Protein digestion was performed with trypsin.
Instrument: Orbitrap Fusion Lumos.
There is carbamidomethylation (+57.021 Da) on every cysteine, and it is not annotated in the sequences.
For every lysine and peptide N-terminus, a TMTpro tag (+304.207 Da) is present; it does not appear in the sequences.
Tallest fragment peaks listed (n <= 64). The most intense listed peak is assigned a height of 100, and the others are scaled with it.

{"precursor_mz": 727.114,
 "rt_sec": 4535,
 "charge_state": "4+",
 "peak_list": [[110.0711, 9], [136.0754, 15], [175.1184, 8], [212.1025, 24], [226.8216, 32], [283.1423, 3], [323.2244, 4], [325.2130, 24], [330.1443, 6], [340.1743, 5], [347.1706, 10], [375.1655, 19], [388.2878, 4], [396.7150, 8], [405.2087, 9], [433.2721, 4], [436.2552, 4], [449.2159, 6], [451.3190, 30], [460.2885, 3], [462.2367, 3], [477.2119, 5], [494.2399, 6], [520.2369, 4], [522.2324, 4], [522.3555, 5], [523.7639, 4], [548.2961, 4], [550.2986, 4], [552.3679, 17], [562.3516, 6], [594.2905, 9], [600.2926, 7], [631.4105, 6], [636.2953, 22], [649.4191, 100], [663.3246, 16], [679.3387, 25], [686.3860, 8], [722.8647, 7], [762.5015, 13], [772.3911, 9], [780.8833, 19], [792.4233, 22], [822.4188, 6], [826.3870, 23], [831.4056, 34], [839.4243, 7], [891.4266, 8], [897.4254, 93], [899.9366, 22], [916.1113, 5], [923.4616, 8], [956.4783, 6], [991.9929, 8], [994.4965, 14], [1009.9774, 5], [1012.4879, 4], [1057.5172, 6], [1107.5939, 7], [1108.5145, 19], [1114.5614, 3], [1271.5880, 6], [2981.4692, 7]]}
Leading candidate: MNELMALHTGQSLEQIERDTER
Match confidence: 99%
PTMs: only the fixed ones
Elemental formula: C114[13C]7H202N34[15N]2O42S2
Share of listed intensity explained: 28%
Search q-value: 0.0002
Observed mass: 2904.427 Da
Stretches of unproven order: G10-E14, Q15-R18, T20-E21
Fragment matches: {"175.1184": "y1", "405.2087": "y3", "520.2369": "y4", "523.7639": "y8 2+", "780.8833": "y13 2+", "831.4056": "y14 2+", "899.9366": "y15 2+", "600.2926": "y15 3+", "956.4783": "y16 2+", "991.9929": "y17 2+", "1057.5172": "y18 2+", "436.2552": "b1", "550.2986": "b2", "679.3387": "b3", "792.4233": "b4", "923.4616": "b5", "994.4965": "b6", "1107.5939": "b7", "891.4266": "y15-NH3 2+", "722.8647": "p-NH3 4+", "110.0711": "imm H"}
Further peaks fit a co-eluting peptide: QDDYAPNYFLPTK, charge 3, m/z 727.39; its peaks: y1 451.3190, b2 548.2961, y2 552.3679, y3 649.4191, b3 663.3246, y4 762.5015, b4 826.3870, b5 897.4254, b7 1108.5145, b8 1271.5880